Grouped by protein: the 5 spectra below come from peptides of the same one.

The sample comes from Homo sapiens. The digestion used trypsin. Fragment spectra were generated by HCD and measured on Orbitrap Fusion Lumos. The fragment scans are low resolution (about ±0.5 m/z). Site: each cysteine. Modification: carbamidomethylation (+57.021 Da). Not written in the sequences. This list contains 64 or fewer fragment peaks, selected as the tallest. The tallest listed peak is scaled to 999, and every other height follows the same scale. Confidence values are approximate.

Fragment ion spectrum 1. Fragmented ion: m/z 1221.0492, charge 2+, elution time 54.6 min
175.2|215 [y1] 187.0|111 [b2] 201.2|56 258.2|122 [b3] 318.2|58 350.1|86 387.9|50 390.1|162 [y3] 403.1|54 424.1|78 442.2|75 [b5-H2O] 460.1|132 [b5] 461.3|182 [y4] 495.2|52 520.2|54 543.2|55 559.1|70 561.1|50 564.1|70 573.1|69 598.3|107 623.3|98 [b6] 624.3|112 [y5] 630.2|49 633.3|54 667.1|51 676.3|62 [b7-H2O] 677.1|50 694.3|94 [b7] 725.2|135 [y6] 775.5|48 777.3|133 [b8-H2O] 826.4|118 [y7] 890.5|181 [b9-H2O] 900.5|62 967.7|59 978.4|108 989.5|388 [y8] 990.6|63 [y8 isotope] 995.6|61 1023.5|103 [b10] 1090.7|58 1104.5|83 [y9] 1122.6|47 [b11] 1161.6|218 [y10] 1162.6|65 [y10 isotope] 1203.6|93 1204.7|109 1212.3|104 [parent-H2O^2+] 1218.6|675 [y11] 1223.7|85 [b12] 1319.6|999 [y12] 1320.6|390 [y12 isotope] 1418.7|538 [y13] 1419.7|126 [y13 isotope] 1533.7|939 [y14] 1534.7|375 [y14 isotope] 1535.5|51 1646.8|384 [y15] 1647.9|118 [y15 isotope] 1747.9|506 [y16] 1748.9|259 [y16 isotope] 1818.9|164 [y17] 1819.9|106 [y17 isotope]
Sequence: GEASDYATLDVTGGDYTTYASQR (confidence 90%)

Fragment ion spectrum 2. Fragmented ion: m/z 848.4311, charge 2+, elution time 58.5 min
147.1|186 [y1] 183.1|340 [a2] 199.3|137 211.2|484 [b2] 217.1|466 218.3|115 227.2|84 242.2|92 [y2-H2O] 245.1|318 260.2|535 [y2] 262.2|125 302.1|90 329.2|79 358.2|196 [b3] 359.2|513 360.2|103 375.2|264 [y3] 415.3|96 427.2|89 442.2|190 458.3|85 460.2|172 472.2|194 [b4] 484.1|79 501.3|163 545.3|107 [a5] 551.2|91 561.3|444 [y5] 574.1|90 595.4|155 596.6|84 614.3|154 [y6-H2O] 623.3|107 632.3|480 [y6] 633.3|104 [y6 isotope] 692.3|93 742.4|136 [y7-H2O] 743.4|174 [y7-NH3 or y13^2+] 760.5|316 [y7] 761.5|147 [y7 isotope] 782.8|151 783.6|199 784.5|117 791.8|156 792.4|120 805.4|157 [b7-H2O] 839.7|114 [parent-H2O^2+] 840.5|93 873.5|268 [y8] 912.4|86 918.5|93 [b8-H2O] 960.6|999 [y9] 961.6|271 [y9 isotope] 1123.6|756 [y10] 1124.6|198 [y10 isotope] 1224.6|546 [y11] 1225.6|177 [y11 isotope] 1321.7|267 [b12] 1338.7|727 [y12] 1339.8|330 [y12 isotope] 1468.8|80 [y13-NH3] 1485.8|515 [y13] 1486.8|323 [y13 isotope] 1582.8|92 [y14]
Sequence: LPFNTYSIQAGEDLK (confidence 99%)

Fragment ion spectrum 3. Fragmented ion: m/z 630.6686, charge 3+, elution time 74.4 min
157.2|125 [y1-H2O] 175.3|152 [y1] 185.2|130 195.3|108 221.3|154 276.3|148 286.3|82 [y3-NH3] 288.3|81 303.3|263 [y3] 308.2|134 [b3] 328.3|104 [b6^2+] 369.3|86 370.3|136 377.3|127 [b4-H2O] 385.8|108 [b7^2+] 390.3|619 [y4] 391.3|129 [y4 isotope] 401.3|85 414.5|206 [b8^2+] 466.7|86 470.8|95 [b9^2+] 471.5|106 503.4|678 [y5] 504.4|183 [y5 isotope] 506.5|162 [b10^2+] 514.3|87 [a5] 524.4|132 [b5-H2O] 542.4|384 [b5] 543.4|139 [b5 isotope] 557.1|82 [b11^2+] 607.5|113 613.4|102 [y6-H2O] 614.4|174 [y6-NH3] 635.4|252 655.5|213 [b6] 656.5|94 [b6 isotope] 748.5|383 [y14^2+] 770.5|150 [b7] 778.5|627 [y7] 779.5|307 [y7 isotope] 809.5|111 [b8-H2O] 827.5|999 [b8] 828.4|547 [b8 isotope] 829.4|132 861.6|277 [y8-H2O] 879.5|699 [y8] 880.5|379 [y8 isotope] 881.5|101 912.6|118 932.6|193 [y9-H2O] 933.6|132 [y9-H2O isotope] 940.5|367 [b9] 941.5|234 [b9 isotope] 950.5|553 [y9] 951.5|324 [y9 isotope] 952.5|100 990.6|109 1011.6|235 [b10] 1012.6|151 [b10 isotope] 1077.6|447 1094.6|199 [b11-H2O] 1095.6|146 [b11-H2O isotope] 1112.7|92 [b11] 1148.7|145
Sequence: HGISFIDGLATFQISGAR (confidence 99%)

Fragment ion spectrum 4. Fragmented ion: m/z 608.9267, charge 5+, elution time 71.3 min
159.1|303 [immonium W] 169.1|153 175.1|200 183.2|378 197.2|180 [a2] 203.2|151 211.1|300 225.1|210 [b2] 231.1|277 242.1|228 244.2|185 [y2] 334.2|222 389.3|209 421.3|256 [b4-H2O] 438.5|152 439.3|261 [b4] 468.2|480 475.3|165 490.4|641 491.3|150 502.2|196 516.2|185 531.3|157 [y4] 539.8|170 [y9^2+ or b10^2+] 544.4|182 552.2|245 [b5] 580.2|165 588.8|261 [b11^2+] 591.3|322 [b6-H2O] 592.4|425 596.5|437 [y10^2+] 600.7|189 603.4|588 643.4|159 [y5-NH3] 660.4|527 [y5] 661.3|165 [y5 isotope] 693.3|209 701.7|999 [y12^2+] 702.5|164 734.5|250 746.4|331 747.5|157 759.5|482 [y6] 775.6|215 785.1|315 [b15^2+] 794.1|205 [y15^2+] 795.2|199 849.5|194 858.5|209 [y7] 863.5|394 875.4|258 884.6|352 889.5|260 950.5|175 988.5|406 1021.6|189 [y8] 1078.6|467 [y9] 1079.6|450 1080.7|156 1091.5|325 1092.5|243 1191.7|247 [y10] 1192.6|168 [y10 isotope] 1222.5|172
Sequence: HSITLGWGKPVYDGGAPIIGYVVEMRPK (confidence 99%)

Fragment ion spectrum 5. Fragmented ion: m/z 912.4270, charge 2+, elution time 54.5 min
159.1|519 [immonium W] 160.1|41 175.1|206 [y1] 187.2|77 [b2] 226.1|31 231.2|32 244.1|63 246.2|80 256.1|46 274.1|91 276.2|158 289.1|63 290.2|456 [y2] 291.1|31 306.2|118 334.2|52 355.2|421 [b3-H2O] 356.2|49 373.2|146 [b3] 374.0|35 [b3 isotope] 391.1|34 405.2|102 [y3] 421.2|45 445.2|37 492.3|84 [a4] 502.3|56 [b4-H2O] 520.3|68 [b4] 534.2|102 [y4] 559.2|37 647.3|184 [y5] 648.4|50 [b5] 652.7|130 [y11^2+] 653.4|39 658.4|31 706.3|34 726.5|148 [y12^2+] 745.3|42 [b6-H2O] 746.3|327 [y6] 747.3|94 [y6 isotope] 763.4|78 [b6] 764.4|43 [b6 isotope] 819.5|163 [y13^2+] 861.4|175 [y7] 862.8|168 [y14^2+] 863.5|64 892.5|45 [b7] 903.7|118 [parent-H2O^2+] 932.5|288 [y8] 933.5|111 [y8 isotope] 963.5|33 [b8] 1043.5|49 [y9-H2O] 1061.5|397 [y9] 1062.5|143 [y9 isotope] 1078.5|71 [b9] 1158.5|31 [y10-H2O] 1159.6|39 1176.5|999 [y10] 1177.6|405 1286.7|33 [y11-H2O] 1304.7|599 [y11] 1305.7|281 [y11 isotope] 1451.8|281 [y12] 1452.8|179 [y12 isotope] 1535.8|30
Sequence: VSWFKDEADVLEDDR (confidence 99%)

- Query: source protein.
  Titin (TTN, Q8WZ42).